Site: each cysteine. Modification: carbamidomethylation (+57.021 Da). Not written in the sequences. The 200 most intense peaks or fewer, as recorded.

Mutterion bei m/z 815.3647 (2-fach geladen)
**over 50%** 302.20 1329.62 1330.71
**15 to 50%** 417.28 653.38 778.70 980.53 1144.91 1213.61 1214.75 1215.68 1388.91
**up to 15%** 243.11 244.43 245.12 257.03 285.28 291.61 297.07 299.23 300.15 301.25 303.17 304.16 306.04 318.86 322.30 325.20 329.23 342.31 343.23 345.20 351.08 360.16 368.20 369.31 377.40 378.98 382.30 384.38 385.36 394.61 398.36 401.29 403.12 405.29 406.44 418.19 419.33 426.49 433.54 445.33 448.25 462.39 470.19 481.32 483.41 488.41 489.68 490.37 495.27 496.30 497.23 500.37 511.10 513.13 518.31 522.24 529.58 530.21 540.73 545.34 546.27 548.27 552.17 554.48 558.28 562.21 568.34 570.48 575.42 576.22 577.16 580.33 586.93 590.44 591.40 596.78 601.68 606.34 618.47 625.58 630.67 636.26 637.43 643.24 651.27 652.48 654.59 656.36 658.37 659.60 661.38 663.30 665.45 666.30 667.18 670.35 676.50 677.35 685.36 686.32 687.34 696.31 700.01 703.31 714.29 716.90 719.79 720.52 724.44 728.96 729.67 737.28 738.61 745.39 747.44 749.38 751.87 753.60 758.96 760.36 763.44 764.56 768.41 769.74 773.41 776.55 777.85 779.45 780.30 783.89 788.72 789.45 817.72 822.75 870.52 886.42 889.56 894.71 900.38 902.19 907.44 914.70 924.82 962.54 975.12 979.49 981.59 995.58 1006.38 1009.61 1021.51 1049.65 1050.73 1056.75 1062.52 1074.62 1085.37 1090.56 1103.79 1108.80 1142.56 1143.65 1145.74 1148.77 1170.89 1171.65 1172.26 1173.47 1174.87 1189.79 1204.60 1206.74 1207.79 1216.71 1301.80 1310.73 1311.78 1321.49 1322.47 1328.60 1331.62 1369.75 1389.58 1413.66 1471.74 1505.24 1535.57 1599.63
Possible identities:
1) ASPFHIYYYADPEG (0.99)
Mods: none
Molecular formula: C78H100N16O23
Theoretical neutral mass: 1628.7147 Da
Mass error: +0.1 ppm
Bonds covered: 7 of 13
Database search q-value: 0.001
Peptide ends: one end was not made by the enzyme
Stretches of unproven order: A1-S2, P3-H5, P12-G14
Marked peaks:
302.20 y3
417.28 y4
651.27 y6
1090.56 y9
1471.74 y12
653.38 b6
979.49 b8
1142.56 b9
1213.61 b10
1328.60 b11
470.19 y5-H2O
522.24 b5-H2O
418.19 y4 M+1

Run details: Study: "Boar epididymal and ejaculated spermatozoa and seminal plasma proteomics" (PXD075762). The sample was taken from Sus scrofa domesticus. The sample: strain: Pietrain; material: ejaculated spermatozoa; health: mature fertile; fraction: gel band 18; extract: SDS extraction, SDS-PAGE in-gel tryptic digest. Protease for the digest: trypsin. The mass spectrometer used was LTQ Orbitrap Velos, with CID as the fragmentation method. Fragment tolerance: 0.5 m/z.